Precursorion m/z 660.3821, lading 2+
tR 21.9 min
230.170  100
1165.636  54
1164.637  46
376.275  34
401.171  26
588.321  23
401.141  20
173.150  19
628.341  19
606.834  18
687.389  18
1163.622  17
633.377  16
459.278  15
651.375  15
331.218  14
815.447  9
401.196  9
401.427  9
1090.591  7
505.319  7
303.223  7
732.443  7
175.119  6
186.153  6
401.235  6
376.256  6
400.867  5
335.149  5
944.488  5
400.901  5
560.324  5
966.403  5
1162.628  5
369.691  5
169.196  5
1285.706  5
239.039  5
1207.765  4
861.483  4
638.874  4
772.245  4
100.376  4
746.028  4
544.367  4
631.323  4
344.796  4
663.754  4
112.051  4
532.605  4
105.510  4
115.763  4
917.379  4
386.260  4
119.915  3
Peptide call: (tmt)-TQEVQEK(tmt)
How sure: confident, 99%
Calculated mass: 1318.7498 Da | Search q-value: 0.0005 | Source protein: Phosphoinositide 3-kinase regulatory subunit 5 (Pik3r5, D4A4I3) | Residues: 66-72 | Protein's organism: Rattus norvegicus
Identified fragments: 376.275 y1+, 505.319 y2+, 633.377 y3+, 732.443 y4+, 861.483 y5+, 331.218 b1+, 459.278 b2+, 588.321 b3+, 687.389 b4+, 815.447 b5+, 944.488 b6+, 303.223 a1+, 560.324 a3+, 651.375 precursor-H2O++, 230.170 cleaved tag

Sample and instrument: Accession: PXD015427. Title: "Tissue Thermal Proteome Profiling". Species of origin: Rattus norvegicus. Heated tissue or blood lysates processed with modified SP3, trypsin digestion, TMT10 labelling; shotgun LC-MS/MS on Q Exactive and Orbitrap Fusion Lumos. Enzyme: trypsin. Precursors were fragmented using HCD.